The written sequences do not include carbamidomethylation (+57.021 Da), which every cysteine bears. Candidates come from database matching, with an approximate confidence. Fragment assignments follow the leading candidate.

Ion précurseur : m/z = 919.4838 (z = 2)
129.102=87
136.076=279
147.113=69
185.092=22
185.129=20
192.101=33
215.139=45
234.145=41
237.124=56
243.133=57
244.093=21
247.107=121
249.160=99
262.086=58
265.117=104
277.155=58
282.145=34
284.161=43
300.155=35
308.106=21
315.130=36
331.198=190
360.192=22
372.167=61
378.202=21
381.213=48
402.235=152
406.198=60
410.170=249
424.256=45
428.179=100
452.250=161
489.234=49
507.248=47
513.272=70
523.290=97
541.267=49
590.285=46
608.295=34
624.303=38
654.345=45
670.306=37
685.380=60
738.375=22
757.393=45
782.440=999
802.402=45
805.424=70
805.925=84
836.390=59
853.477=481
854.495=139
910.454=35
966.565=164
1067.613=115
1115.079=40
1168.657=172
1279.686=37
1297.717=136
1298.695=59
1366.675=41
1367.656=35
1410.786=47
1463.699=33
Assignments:
  782.440 y8
  853.477 y9
  136.076 Y immonium
  410.170 b3-H2O
  331.198 y3
  1168.657 y12
  966.565 y10
  452.250 internal PPSVA
  402.235 y4
  1297.717 y13
  247.107 b2-H2O
  1067.613 y11
  265.117 b2
  428.179 b3
  249.160 internal YI-CO
  129.102 y1-H2O
  513.272 a4
  147.113 y1
  685.380 y7
  406.198 internal YIE
  277.155 internal YI
  243.133 internal IE
  237.124 a2
  541.267 b4
  381.213 internal PPSV
  1410.786 y14
  507.248 internal TYIE
  215.139 internal TI
  284.161 internal PSV
  234.145 y2
  1279.686 y13-H2O
  670.306 b5
  282.145 internal PPS
  185.092 internal PS
  360.192 internal TYI-H2O
  378.202 internal TYI
  185.129 internal IA
Suggested sequence: YTYIETTIAPPSVAPSK [99%]
Modifications: none
Elemental formula: C85H132N18O27
Mass error: +1.2 ppm
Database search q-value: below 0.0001
Order not fixed by the main ion series: Y1-T2, P11-V13

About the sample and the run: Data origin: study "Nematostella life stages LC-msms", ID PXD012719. Source species: Nematostella vectensis. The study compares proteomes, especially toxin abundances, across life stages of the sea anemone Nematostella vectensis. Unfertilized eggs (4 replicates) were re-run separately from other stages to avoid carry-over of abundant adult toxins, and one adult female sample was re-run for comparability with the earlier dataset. Enzymatic digestion was performed using trypsin. Instrument: Q Exactive (fragmentation by HCD).